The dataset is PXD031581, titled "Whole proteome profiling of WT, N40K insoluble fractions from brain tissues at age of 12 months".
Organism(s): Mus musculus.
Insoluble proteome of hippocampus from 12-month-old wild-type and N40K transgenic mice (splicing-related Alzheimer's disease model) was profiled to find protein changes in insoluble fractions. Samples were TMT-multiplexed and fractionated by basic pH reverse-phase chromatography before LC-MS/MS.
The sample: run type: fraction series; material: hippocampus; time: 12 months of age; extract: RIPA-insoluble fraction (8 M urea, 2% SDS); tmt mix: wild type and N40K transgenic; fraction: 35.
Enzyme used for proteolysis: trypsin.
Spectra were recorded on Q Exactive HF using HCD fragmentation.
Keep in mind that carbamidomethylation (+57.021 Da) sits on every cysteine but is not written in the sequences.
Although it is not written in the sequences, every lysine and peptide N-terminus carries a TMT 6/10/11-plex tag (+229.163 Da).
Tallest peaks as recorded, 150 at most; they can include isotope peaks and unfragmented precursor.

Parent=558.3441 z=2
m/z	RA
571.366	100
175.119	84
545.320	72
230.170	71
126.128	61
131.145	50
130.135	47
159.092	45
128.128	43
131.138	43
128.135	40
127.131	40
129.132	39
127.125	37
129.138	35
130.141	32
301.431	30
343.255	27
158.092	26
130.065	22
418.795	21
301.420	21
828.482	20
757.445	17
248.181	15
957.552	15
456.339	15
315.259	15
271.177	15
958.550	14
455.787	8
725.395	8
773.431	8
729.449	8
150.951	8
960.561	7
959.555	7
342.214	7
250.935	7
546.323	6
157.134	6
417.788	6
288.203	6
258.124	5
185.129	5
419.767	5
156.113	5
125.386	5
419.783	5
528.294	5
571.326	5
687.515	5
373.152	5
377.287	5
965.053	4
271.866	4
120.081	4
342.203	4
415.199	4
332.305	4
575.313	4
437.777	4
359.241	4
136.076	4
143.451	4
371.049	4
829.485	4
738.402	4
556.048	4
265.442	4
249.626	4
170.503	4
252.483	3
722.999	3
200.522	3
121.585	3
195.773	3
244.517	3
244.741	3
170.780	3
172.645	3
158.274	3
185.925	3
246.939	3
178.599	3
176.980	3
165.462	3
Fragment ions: 175.119 y1 +R | 288.203 y2 +L | 359.241 y3 +A | 545.320 y4 +W | 773.431 y6 +LD | 343.255 b1 +L | 456.339 b2 +L | 571.366 b3 +D | 757.445 b4 +W | 828.482 b5 +A | 158.092 y1-NH3 | 271.177 y2-NH3 | 342.214 y3-NH3 | 528.294 y4-NH3 | 315.259 a1 | 729.449 a4 | 157.134 internal AL-CO | 185.129 internal AL | 258.124 internal WA | 373.152 internal DWA | 415.199 internal LDW | 159.092 imm(W) | 230.170 cleaved tag | 126.128 tag reporter | 127.125 tag reporter | 127.131 tag reporter | 128.128 tag reporter | 128.135 tag reporter | 129.132 tag reporter | 129.138 tag reporter | 130.135 tag reporter | 130.141 tag reporter | 131.138 tag reporter | 131.145 tag reporter | 546.323 y4 iso1 | 829.485 b5 iso1
Putative peptide: LLDWALR
Confidence: 0.99
Modifications: only the fixed ones
Elemental formula: C50[13C]4H87N12[15N]O12
Precursor error: +3.1 ppm
Intensity explained: 76%
Cleavages seen: 6 of 6
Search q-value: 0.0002
Source protein: Metal transporter CNNM1 (Cnnm1, Q0GA42)
Position in protein: 379-385
Species: Mus musculus
Observed mass: 1114.674 Da
Stretches of unproven order: none